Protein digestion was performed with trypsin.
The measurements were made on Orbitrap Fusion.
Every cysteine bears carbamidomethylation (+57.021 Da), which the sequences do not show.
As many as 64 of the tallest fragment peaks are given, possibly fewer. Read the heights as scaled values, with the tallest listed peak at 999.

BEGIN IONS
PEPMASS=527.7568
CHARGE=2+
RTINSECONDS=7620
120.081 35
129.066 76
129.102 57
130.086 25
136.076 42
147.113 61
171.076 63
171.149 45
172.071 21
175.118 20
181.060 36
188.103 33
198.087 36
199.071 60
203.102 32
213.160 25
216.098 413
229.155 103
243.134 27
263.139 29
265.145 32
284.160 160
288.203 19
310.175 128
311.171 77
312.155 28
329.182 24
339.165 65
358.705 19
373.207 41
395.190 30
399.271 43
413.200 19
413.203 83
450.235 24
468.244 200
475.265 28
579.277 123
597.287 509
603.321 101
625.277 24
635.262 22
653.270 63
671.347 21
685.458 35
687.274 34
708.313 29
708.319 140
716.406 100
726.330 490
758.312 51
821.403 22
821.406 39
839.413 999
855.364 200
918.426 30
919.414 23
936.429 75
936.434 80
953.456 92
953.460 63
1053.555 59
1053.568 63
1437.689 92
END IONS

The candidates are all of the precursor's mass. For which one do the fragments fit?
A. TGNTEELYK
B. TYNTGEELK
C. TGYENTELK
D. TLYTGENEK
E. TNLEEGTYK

Answer: E (TNLEEGTYK).

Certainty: firm, 99%
Identified fragments:
| m/z | ion |
|---|---|
| 129.102 | y1-H2O |
| 130.086 | y1-NH3 |
| 136.076 | imm Y |
| 147.113 | y1 |
| 188.103 | a2 |
| 198.087 | b2-H2O |
| 199.071 | b2-NH3 |
| 216.098 | b2 |
| 243.134 | internal LE |
| 310.175 | y2 |
| 311.171 | b3-H2O |
| 312.155 | b3-NH3 |
| 329.182 | b3 |
| 450.235 | y4-H2O |
| 468.244 | y4 |
| 579.277 | y5-H2O |
| 597.287 | y5 |
| 708.319 | y6-H2O |
| 726.330 | y6 |
| 821.403 | y7-H2O |
| 839.413 | y7 |
| 936.429 | y8-NH3 |
| 953.456 | y8 |